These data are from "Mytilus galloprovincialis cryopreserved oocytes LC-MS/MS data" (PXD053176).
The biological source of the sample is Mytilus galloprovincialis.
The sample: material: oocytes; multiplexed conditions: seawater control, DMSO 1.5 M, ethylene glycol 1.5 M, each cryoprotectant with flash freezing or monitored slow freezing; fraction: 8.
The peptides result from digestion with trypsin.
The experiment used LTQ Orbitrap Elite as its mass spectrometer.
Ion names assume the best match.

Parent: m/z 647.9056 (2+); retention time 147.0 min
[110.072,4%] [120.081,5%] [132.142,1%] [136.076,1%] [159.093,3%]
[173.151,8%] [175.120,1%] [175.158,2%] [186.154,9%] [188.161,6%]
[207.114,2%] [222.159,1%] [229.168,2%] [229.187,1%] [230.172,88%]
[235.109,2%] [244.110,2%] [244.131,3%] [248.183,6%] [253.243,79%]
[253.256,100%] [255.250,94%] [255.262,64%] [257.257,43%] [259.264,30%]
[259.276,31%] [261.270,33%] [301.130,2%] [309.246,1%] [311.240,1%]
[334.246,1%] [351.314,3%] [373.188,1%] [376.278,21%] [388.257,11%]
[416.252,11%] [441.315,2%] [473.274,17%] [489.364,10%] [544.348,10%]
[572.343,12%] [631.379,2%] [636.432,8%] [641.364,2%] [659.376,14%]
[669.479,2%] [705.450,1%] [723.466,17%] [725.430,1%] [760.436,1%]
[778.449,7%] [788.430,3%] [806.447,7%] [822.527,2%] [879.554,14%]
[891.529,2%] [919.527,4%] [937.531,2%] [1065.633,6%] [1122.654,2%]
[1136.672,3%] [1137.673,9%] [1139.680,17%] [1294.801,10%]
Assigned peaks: 120.08 = imm F | 159.09 = imm W | 230.17 = tag ion | 244.13 = internal GVS | 376.28 = y1+ | 388.26 = a1+ | 416.25 = b1+ | 473.27 = b2+ | 489.36 = y2+ | 544.35 = a3+ | 572.34 = b3+ | 631.38 = a4+ | 636.43 = y3+ | 641.36 = b4-H2O+ | 659.38 = b4+ | 705.45 = y4-H2O+ | 723.47 = y4+ | 778.45 = a5+ | 788.43 = b5-H2O+ | 806.45 = b5+ | 822.53 = y5+ | 879.55 = y6+ | 891.53 = a6+ | 919.53 = b6+ | 1294.80 = parent+
Likeliest peptide: [TMT6plex]-WGVSFLK[TMT6plex]
Confidence: 0.99
Theoretical neutral mass: 1293.7851 Da; Matched intensity: 33%; Bond coverage: 6 of 6; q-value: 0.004; From protein: Acylglycerol lipase (MGAL_10B057308, A0A8B6EYJ8); Location: 60-66